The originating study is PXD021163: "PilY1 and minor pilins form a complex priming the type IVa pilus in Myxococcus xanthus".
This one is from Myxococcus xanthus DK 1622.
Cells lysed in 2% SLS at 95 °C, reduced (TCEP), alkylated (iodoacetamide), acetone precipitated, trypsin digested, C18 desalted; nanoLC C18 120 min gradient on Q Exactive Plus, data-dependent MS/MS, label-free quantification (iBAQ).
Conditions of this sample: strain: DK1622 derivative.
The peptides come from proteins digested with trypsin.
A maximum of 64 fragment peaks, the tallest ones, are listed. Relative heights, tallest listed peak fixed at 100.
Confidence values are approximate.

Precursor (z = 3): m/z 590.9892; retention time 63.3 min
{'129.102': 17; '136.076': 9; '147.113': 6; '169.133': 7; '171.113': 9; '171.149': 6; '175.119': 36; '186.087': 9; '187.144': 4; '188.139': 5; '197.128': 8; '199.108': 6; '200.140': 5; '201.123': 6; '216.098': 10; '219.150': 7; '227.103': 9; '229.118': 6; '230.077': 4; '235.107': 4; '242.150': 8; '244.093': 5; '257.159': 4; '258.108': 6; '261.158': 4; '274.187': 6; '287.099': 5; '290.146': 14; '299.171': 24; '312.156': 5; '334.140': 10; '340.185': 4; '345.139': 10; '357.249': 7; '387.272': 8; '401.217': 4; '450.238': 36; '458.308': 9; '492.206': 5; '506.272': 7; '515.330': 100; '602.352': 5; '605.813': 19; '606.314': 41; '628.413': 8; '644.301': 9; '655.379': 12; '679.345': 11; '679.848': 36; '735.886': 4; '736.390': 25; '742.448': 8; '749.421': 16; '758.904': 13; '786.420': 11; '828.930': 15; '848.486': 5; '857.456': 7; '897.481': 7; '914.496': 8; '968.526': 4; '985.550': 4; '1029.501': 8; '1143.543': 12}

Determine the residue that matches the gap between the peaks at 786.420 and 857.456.
The interval measures 71.036 and matches alanine (A), residue mass 71.037.

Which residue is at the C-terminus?
Arginine, i.e. R.

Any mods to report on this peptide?
No reportable modification.

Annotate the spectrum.
b(3)-H2O++ = 169.133 | y(1) = 175.119 | internal IGA = 242.150 | internal AGD = 244.093 | y(2)-NH3 = 257.159 | y(2) = 274.187 | internal GDN = 287.099 | y(3) = 387.272 | y(4) = 458.308 | y(5) = 515.330 | y(6) = 628.413 | b(6) = 655.379 | y(7) = 742.448 | b(7) = 786.420 | b(8) = 857.456 | y(9)-NH3 = 897.481 | y(9) = 914.496 | y(10)-NH3 = 968.526 | y(10) = 985.550 | b(10) = 1029.501 | b(11) = 1143.543

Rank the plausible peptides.
#1 KLLDQGMAGDNIGALVR (0.99)